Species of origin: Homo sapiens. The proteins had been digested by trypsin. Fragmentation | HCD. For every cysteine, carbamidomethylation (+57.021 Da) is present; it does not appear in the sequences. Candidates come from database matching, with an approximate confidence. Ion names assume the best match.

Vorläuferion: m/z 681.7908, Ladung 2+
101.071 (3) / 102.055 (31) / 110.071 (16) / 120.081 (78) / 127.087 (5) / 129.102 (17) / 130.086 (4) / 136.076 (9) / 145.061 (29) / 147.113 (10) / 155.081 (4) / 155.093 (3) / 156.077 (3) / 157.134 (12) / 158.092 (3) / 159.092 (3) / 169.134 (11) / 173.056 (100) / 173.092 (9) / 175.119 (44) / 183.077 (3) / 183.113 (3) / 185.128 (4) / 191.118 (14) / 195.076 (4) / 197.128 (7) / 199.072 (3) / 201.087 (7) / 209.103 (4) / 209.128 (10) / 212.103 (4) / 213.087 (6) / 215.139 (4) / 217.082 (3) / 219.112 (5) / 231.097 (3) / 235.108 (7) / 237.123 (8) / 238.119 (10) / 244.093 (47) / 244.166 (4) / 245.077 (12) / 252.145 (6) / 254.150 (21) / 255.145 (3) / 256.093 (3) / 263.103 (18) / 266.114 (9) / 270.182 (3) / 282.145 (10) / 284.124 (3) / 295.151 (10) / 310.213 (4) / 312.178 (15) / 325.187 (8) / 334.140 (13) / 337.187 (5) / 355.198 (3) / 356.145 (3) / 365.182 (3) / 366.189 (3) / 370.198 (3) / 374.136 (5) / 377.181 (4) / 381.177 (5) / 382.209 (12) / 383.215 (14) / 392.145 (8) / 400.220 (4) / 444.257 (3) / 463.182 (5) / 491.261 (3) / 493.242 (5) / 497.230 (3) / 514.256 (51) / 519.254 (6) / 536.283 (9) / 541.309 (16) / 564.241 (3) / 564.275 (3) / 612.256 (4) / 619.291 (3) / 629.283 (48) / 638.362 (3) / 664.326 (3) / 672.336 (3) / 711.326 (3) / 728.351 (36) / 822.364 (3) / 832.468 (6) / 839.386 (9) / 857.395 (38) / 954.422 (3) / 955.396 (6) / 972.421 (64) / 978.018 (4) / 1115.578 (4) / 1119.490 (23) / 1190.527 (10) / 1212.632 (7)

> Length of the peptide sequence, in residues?
The peptide is 11 residues long.

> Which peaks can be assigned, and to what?
102.055 Imm-E | 110.071 Imm-H | 120.081 Imm-F | 145.061 a1 | 158.092 y1-17 | 173.056 b1 | 175.119 y1 | 191.118 internal AF-28 | 209.103 internal AH | 217.082 internal DE-28 | 219.112 internal AF | 235.108 internal FD-28 | 244.093 b2 | 245.077 internal DE | 263.103 internal FD | 295.151 y2-17 | 312.178 y2 | 334.140 internal AFD | 366.189 y3-17 | 374.136 internal FDE-18 | 383.215 y3 | 392.145 internal FDE | 463.182 internal AFDE | 497.230 y4-17 | 514.256 y4 | 612.256 y5-17 | 629.283 y5 | 711.326 y6-17 | 728.351 y6 | 839.386 y7-18 | 857.395 y7 | 955.396 y8-17 | 972.421 y8 | 1119.490 y9 | 1190.527 y10

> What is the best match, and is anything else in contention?
[Carbamyl]-EAFDEVDMAHR, firm, 99%

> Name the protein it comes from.
ADP-ribosylhydrolase ARH3 (ADPRS, Q9NX46), residues 93 to 103.

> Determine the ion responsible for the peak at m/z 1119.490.
m/z 1119.490 = y9; the last 9 residues (FDEVDMAHR), charge 1+.

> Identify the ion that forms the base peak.
m/z 173.056 is assigned as b1, that is, the first residue (E), charge 1+.

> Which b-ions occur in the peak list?
b1 and b2.